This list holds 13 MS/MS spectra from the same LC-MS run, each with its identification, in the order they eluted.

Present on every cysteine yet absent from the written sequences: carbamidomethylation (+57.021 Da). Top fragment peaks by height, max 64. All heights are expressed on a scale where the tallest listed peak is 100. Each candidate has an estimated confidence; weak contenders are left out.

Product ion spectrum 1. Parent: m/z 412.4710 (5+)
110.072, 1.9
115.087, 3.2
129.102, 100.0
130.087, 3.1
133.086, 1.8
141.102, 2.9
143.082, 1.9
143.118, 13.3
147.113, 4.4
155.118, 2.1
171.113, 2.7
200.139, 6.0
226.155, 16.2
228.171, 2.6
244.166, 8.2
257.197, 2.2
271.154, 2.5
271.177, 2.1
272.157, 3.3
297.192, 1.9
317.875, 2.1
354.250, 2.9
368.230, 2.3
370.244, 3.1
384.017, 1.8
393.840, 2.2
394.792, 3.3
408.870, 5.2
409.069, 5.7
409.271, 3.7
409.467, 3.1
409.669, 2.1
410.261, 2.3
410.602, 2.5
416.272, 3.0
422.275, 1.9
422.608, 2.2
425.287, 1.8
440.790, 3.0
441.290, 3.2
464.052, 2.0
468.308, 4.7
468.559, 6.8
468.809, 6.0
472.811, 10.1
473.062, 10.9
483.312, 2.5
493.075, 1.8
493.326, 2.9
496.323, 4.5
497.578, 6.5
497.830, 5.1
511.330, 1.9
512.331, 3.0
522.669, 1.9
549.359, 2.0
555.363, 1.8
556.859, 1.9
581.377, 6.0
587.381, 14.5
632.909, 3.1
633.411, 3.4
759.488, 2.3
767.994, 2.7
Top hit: AVKPKAAKPKTAKPKAAKPK
Confidence: fairly high
Close rivals: -
Fragment assignments: 147.113 y1, 244.166 y2, 370.244 y7^2+, 632.909 y12^2+, 422.275 y12^3+, 767.994 y15^2+, 512.331 y15^3+, 587.381 y17^3+, 171.113 b2, 129.102 y1-18, 130.087 y1-17, 226.155 y2-18, 354.250 y3-18, 425.287 y4-18, 511.330 y10-18^2+, 141.102 b3-18^2+, 143.118 a2, 408.870 p-18^5+, 409.069 p-17^5+, 271.177 int(KAA), 297.192 int(PKA), 368.230 int(PKAA), 496.323 int(PKAAK), 409.271 p-17^5+ 13C, 409.467 p-17^5+ 13C2, 409.669 p-17^5+ 13C3, 422.608 y12^3+ 13C, 633.411 y12^2+ 13C

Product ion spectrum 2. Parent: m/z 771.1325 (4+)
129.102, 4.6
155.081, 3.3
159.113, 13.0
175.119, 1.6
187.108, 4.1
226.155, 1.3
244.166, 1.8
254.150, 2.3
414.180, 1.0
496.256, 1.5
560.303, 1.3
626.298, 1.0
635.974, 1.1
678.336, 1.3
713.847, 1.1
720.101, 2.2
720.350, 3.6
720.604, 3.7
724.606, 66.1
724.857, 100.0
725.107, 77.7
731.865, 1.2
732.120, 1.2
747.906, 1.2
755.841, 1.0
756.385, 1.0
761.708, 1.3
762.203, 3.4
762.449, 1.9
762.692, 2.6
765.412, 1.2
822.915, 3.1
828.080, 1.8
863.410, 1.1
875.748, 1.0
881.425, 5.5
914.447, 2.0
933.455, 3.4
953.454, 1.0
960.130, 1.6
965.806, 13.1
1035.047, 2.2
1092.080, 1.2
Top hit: SVPGVCGASQTHQKPQNGEKKEESLTER
Confidence: fairly high
Close rivals: -
Fragment assignments: 175.119 y1, 863.410 y7, 496.256 y8^2+, 560.303 y9^2+, 822.915 y14^2+, 756.385 y19^3+, 828.080 y22^3+, 881.425 y23^3+, 914.447 y24^3+, 933.455 y25^3+, 965.806 y26^3+, 724.606 y26^4+, 187.108 b2, 159.113 a2, 724.857 y26^4+ 13C, 725.107 y26^4+ 13C2

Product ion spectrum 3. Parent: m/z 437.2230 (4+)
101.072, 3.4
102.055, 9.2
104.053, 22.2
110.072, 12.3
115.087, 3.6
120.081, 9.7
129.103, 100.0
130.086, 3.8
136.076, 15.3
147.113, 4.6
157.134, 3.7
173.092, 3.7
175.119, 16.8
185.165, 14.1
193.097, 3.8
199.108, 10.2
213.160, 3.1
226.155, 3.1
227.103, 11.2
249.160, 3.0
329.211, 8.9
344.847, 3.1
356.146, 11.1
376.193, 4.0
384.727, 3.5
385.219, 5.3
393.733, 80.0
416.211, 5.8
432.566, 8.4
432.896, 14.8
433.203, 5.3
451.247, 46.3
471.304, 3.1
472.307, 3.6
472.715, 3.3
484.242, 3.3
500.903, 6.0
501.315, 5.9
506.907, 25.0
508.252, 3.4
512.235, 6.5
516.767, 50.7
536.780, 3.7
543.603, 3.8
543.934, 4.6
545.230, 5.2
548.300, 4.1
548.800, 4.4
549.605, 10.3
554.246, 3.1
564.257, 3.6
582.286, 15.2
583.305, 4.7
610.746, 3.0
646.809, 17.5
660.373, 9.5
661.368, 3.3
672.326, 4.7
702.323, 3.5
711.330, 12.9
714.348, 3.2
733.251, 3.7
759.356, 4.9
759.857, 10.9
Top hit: VKPEEMMDERPKTR
Confidence: high
Close rivals: -
Fragment assignments: 175.119 y1, 501.315 y4, 329.211 y5^2+, 393.733 y6^2+, 451.247 y7^2+, 516.767 y8^2+, 344.847 y8^3+, 582.286 y9^2+, 646.809 y10^2+, 711.330 y11^2+, 759.857 y12^2+, 506.907 y12^3+, 549.605 y13^3+, 583.305 b5, 714.348 b6, 545.230 b9^2+, 384.727 y6-18^2+, 385.219 y6-17^2+, 508.252 y8-17^2+, 702.323 y11-18^2+, 199.108 int(PE-28), 226.155 int(KP), 227.103 int(PE), 356.146 int(PEE), 484.242 int(KPEE), 733.251 int(PEEMMD), 102.055 imm E, 104.053 imm M

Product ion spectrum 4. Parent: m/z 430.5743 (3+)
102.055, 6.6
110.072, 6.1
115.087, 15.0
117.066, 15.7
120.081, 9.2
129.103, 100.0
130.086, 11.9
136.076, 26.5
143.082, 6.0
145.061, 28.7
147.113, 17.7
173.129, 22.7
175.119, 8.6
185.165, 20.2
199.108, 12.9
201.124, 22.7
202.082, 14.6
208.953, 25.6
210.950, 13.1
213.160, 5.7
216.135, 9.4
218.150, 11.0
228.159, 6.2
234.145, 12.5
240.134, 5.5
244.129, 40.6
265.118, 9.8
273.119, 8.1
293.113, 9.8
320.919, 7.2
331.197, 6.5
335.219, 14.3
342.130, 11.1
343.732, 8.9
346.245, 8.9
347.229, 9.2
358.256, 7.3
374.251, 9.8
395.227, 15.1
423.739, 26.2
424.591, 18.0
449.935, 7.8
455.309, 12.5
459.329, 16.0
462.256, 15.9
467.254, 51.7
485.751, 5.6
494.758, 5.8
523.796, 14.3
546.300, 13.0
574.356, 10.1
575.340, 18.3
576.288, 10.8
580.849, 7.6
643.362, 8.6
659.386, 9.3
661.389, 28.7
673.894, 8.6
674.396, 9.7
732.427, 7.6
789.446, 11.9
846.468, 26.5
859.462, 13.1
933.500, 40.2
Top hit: SGVISGGASDLKAK
Confidence: high
Close rivals: -
Fragment assignments: 147.113 y1, 218.150 y2, 346.245 y3, 459.329 y4, 574.356 y5, 661.389 y6, 331.197 y6^2+, 732.427 y7, 789.446 y8, 395.227 y8^2+, 846.468 y9, 423.739 y9^2+, 933.500 y10, 467.254 y10^2+, 523.796 y11^2+, 145.061 b2, 244.129 b3, 129.103 y1-18, 130.086 y1-17, 201.124 y2-17, 117.066 a2, 216.135 a3, 185.165 int(VI-28), 202.082 int(SGG), 213.160 int(VI), 273.119 int(SGGA)

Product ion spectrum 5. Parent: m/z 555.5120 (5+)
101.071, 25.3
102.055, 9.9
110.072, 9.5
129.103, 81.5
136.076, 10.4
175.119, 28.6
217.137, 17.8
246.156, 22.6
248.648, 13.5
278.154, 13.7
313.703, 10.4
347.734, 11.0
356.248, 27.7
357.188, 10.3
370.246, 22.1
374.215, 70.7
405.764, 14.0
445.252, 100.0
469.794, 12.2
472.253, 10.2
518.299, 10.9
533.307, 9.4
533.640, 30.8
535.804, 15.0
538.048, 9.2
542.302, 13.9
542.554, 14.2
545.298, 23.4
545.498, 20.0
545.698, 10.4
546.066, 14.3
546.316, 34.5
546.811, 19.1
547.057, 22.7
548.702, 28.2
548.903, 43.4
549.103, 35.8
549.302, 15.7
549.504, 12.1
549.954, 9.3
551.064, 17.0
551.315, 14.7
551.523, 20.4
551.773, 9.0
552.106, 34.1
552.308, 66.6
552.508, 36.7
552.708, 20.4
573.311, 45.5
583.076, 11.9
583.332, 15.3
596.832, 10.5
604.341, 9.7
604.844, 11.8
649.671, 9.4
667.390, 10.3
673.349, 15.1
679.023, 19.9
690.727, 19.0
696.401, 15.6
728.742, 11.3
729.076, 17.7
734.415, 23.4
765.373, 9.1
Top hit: KIRDILAQVKQQHQKGQSNQAQAR
Confidence: fairly high
Close rivals: -
Fragment assignments: 175.119 y1, 246.156 y2, 374.215 y3, 445.252 y4, 573.311 y5, 679.023 y18^3+, 313.703 b5^2+, 370.246 b6^2+, 405.764 b7^2+, 469.794 b8^2+, 667.390 b17^3+, 696.401 b18^3+, 734.415 b19^3+, 357.188 y3-17, 248.648 b4-17^2+, 552.106 p-17^5+, 101.071 imm Q, 110.072 imm H, 552.308 p-17^5+ 13C, 552.508 p-17^5+ 13C2, 552.708 p-17^5+ 13C3

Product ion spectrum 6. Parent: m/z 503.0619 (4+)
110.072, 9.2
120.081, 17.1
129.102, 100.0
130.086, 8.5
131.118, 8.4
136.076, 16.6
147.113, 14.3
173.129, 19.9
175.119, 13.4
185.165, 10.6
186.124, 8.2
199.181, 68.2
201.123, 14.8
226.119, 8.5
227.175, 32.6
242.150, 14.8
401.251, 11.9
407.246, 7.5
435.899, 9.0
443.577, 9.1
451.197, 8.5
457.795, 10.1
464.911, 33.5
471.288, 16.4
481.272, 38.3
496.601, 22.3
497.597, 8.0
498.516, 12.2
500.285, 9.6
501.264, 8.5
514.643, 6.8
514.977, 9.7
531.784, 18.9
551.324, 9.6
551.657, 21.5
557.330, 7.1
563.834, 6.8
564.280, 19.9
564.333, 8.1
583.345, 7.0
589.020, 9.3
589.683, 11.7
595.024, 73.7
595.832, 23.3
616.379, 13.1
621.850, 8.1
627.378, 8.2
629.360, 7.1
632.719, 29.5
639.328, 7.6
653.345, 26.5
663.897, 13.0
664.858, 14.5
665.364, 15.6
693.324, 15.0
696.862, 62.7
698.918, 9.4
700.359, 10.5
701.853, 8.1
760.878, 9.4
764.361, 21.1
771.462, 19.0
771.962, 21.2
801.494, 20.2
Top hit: ILLQSKNAGAVIGKGGKNIK
Confidence: fairly high
Close rivals: -
Fragment assignments: 147.113 y1, 616.379 y6, 801.494 y8, 401.251 y8^2+, 457.795 y9^2+, 663.897 y14^2+, 771.462 y16^2+, 514.643 y16^3+, 557.330 y17^3+, 595.024 y18^3+, 632.719 y19^3+, 227.175 b2, 129.102 y1-18, 130.086 y1-17, 199.181 a2, 514.977 y16^3+ 13C, 771.962 y16^2+ 13C
Probable second peptide in the scan: LSDKGLKAELM[+15.9949]ER, 3+, precursor 502.61. Ions: 175.119 y1, 201.123 b2, 451.197 y3, 501.264 b5, 564.280 y4, 693.324 y5, 764.361 y6

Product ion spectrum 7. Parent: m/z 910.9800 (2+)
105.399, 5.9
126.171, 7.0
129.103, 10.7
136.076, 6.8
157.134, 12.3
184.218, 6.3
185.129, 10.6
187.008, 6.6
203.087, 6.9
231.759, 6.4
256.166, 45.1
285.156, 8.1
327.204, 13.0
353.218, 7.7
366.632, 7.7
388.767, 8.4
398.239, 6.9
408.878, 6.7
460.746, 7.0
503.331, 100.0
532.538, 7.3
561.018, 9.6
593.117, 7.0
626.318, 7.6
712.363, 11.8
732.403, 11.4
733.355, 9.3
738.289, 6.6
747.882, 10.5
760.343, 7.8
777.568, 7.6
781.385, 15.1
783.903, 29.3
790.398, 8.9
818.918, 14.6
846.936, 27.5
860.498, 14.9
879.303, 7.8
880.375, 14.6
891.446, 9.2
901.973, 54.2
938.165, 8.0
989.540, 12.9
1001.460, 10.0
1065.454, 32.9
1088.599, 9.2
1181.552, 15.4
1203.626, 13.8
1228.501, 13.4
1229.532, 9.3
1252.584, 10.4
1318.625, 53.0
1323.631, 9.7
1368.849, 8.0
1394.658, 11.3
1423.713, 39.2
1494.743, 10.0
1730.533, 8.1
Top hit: ALAAAGYDVEKNN[+0.9840]SRIK
Confidence: high
Close rivals: -
Fragment assignments: 503.331 y4, 732.403 y6, 860.498 y7, 989.540 y8, 1088.599 y9, 1203.626 y10, 1423.713 y12, 712.363 y12^2+, 1494.743 y13, 747.882 y13^2+, 818.918 y15^2+, 185.129 b2, 256.166 b3, 327.204 b4, 398.239 b5, 733.355 b8, 1318.625 b13, 781.385 b15^2+, 129.103 y1-18, 157.134 a2, 901.973 p-18^2+, 136.076 imm Y

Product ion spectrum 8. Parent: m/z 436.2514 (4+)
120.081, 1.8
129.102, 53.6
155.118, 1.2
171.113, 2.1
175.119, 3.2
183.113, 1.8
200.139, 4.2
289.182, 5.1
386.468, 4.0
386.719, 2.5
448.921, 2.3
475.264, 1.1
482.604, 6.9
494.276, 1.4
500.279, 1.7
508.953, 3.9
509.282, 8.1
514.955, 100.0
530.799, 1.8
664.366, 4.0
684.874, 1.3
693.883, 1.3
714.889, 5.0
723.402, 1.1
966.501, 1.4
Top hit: AKPTGARPSALDRFVR
Confidence: fairly high
Close rivals: -
Fragment assignments: 175.119 y1, 289.182 y4^2+, 530.799 y9^2+, 448.921 y12^3+, 723.402 y13^2+, 482.604 y13^3+, 514.955 y14^3+, 386.468 y14^4+, 200.139 b2, 664.366 y12-17^2+, 714.889 y13-17^2+, 183.113 b2-17, 120.081 imm F, 386.719 y14^4+ 13C

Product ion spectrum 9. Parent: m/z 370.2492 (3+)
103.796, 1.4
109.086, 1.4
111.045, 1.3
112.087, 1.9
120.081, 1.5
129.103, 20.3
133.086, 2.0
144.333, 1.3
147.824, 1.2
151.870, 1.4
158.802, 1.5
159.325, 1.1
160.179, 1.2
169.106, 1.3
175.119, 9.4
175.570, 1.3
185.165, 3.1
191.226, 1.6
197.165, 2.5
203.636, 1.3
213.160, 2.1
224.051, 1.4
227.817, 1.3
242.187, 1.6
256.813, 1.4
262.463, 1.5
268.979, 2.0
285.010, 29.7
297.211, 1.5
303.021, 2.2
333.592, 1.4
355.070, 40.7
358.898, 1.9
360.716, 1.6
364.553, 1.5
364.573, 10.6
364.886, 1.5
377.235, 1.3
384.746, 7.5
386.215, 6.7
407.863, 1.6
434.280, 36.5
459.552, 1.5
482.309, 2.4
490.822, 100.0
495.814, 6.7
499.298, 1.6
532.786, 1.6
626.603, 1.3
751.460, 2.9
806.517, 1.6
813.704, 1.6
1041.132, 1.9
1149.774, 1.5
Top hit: KLVLRIPNR
Confidence: high
Close rivals: -
Fragment assignments: 175.119 y1, 386.215 y3, 499.298 y4, 384.746 y6^2+, 434.280 y7^2+, 490.822 y8^2+, 242.187 b2, 751.460 y6-17, 482.309 y8-17^2+, 297.211 b5-17^2+, 364.573 p-17^3+, 185.165 int(LV-28), 213.160 int(LV), 112.087 imm R-17

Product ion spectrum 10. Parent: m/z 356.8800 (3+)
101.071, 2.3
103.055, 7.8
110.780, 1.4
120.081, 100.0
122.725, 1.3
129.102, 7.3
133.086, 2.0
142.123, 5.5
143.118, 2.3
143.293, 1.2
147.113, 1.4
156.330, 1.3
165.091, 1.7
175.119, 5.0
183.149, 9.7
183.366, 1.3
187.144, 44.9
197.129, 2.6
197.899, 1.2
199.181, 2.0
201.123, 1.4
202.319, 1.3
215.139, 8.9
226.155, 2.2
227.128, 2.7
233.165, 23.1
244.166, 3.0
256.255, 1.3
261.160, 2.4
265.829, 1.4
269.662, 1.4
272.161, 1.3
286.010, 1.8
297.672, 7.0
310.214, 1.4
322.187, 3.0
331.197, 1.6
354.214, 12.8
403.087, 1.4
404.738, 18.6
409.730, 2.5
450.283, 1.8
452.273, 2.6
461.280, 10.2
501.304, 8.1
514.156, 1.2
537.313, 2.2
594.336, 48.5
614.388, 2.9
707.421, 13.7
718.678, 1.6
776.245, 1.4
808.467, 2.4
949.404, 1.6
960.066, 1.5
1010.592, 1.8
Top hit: FLTLGSKFR
Confidence: high
Close rivals: -
Fragment assignments: 175.119 y1, 322.187 y2, 450.283 y3, 537.313 y4, 594.336 y5, 297.672 y5^2+, 707.421 y6, 354.214 y6^2+, 808.467 y7, 404.738 y7^2+, 461.280 y8^2+, 261.160 b2, 452.273 y8-18^2+, 233.165 a2, 187.144 int(LT-28), 197.129 int(LT-18), 215.139 int(LT), 272.161 int(TLG), 120.081 imm F

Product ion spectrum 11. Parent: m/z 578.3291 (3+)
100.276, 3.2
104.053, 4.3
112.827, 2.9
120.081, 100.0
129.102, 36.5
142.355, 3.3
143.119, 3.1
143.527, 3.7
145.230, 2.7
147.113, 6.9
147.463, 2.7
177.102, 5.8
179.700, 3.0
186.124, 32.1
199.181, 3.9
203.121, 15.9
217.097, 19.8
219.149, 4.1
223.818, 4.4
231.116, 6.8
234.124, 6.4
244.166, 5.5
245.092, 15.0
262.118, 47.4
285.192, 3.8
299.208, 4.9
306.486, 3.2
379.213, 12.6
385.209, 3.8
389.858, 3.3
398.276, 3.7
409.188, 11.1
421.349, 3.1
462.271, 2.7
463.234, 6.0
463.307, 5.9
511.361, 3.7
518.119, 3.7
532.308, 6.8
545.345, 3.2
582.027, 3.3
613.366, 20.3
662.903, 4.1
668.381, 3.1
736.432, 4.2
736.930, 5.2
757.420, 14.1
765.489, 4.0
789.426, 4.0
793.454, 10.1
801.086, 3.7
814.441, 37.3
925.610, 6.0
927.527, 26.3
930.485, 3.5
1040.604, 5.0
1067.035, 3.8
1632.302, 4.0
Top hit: FNFVGKILGPQGNTIK
Confidence: high
Close rivals: -
Fragment assignments: 147.113 y1, 532.308 y5, 757.420 y7, 379.213 y7^2+, 814.441 y8, 927.527 y9, 1040.604 y10, 613.366 y12^2+, 662.903 y13^2+, 736.432 y14^2+, 793.454 y15^2+, 262.118 b2, 409.188 b3, 129.102 y1-18, 245.092 b2-17, 789.426 b7-17, 234.124 a2, 186.124 int(GK), 285.192 int(VGK), 299.208 int(GKI), 398.276 int(VGKI), 120.081 imm F, 736.930 y14^2+ 13C

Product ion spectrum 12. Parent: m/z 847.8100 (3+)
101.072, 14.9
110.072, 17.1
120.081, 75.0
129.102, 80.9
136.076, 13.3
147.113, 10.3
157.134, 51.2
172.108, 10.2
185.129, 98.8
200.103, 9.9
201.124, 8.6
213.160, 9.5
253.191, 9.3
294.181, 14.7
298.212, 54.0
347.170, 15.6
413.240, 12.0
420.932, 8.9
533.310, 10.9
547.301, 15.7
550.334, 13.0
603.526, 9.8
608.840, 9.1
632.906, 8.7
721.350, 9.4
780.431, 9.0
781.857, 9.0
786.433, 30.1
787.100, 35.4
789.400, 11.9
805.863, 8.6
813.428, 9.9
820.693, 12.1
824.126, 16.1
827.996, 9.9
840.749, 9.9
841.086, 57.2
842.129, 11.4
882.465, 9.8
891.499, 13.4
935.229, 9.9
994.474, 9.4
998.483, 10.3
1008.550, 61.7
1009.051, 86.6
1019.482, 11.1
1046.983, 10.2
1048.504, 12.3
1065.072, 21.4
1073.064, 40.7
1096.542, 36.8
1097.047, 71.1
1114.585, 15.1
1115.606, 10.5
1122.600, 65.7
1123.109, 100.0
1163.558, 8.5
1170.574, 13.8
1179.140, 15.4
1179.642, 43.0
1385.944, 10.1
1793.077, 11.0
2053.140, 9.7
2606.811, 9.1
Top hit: ALIVEPSRELAEQTLNNIKQFK
Confidence: fairly high
Close rivals: -
Fragment assignments: 147.113 y1, 294.181 y2, 550.334 y4, 891.499 y7, 1008.550 y17^2+, 1073.064 y18^2+, 1122.600 y19^2+, 1179.140 y20^2+, 786.433 y20^3+, 824.126 y21^3+, 185.129 b2, 298.212 b3, 129.102 y1-18, 533.310 y4-17, 608.840 y10-17^2+, 1115.606 b20-18^2+, 157.134 a2, 842.129 p-17^3+, 101.072 imm Q, 120.081 imm F, 1009.051 y17^2+ 13C, 1123.109 y19^2+ 13C

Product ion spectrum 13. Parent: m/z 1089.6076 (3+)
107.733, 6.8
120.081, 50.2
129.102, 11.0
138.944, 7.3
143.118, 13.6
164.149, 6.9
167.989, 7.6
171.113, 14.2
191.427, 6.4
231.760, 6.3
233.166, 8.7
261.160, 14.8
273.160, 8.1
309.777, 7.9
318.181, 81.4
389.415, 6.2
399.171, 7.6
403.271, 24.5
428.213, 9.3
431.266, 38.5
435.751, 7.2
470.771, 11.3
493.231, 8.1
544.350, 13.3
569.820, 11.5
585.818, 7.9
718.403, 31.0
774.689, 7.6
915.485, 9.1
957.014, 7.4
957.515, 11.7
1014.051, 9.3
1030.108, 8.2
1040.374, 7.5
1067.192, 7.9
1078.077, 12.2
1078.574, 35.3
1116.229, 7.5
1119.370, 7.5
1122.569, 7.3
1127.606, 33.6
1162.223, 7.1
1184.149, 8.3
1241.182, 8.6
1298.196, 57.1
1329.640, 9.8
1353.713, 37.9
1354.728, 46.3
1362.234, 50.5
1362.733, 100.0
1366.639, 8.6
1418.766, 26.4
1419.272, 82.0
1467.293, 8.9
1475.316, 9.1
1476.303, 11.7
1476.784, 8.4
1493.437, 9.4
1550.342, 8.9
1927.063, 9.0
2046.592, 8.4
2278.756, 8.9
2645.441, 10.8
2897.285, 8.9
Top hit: AVFLLQNNLVELYSLNPSLPTPQPVRTSR
Confidence: fairly high
Close rivals: -
Fragment assignments: 470.771 y8^2+, 569.820 y10^2+, 718.403 y13^2+, 957.014 y17^2+, 1078.077 y19^2+, 1127.606 y20^2+, 1184.149 y21^2+, 1241.182 y22^2+, 1298.196 y23^2+, 1362.234 y24^2+, 1418.766 y25^2+, 1475.316 y26^2+, 171.113 b2, 318.181 b3, 431.266 b4, 544.350 b5, 1353.713 y24-17^2+, 143.118 a2, 403.271 a4, 233.166 int(FL-28), 261.160 int(FL), 493.231 int(ELYS), 120.081 imm F, 957.515 y17^2+ 13C, 1362.733 y24^2+ 13C, 1419.272 y25^2+ 13C

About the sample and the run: The material is from Homo sapiens. The digesting enzyme was trypsin. The technique used to fragment the peptides was HCD.